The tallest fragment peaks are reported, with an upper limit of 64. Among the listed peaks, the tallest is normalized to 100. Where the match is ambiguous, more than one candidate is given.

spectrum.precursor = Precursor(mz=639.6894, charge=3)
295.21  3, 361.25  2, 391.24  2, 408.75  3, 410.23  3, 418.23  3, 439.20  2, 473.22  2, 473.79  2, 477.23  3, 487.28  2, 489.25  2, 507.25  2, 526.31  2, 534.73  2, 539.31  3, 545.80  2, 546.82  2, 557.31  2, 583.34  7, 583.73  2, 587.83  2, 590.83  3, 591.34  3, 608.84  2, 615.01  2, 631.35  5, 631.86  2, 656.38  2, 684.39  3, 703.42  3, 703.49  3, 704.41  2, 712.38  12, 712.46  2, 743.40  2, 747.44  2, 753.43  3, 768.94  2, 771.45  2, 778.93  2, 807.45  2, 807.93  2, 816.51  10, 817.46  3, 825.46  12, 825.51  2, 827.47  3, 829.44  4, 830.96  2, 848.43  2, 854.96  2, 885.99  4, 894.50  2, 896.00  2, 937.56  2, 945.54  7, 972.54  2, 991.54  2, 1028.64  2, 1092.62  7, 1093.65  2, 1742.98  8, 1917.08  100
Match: [Carbamidomethyl]-RAQLGEIFELDRATLK
Confidence in the match: toss-up
Other possibilities: none found
What each peak is:
295.21  3 = ?, 361.25  2 = y(3), 391.24  2 = ?, 408.75  3 = y(7)^2+, 410.23  3 = ?, 418.23  3 = ?, 439.20  2 = ?, 473.22  2 = ?, 473.79  2 = ?, 477.23  3 = ?, 487.28  2 = ?, 489.25  2 = ?, 507.25  2 = ?, 526.31  2 = b(4), 534.73  2 = ?, 539.31  3 = ?, 545.80  2 = ?, 546.82  2 = y(9)^2+, 557.31  2 = ?, 583.34  7 = b(5), 583.73  2 = ?, 587.83  2 = ?, 590.83  3 = ?, 591.34  3 = ?, 608.84  2 = ?, 615.01  2 = ?, 631.35  5 = ?, 631.86  2 = ?, 656.38  2 = ?, 684.39  3 = a(6), 703.42  3 = y(6), 703.49  3 = ?, 704.41  2 = ?, 712.38  12 = b(6), 712.46  2 = ?, 743.40  2 = b(12)^2+, 747.44  2 = ?, 753.43  3 = ?, 768.94  2 = ?, 771.45  2 = ?, 778.93  2 = b(13)^2+, 807.45  2 = b(7)-H2O, 807.93  2 = y(14)-H2O^2+, 816.51  10 = y(7), 817.46  3 = ?, 825.46  12 = b(7), 825.51  2 = ?, 827.47  3 = ?, 829.44  4 = b(14)^2+, 830.96  2 = ?, 848.43  2 = ?, 854.96  2 = ?, 885.99  4 = b(15)^2+, 894.50  2 = ?, 896.00  2 = ?, 937.56  2 = ?, 945.54  7 = y(8), 972.54  2 = b(8), 991.54  2 = ?, 1028.64  2 = ?, 1092.62  7 = y(9), 1093.65  2 = ?, 1742.98  8 = ?, 1917.08  100 = prec

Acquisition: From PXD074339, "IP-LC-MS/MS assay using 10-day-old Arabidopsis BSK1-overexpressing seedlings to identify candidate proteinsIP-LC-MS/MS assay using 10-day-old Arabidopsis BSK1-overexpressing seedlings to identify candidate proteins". Taxon: Arabidopsis thaliana. Sample details: material: seedlings; time: 10 days; extract: anti-GFP immunoprecipitation. Protein cleavage by trypsin. Peptides were fragmented with CID and the spectra were recorded on timsTOF Pro.